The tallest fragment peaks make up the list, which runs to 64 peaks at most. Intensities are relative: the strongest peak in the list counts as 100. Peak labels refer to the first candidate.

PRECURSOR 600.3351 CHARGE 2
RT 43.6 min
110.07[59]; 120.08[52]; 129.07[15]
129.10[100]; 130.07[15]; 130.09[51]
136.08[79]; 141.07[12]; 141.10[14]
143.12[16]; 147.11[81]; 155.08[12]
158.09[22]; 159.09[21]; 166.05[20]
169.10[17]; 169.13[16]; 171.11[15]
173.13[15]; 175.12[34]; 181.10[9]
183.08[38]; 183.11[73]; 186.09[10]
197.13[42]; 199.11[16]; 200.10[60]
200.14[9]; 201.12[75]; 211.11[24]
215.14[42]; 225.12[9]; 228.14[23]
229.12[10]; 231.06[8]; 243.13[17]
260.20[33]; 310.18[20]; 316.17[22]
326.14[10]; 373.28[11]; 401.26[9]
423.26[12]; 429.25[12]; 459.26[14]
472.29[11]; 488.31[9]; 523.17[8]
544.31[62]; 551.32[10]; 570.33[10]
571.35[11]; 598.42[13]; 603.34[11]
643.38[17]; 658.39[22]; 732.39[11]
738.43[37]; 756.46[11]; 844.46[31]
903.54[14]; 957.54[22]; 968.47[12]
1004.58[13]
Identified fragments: y1 (175.12) | y4 (472.29) | y5 (571.35) | y6 (658.39) | y8 (844.46) | y9 (957.54) | b2 (243.13) | y1-NH3 (158.09) | b2-H2O (225.12) | a2 (215.14)
Likeliest peptide: EILGESVSPLR (confidence 90%)
PTMs: none; Molecular formula: C52H90N14O18; Theoretical neutral mass: 1198.6558 Da; Cleavages seen: 6 of 10; Residues the ladder does not order: E1-I2, G4-E5, S8-L10

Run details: The digest was prepared with trypsin. Fragmentation | HCD.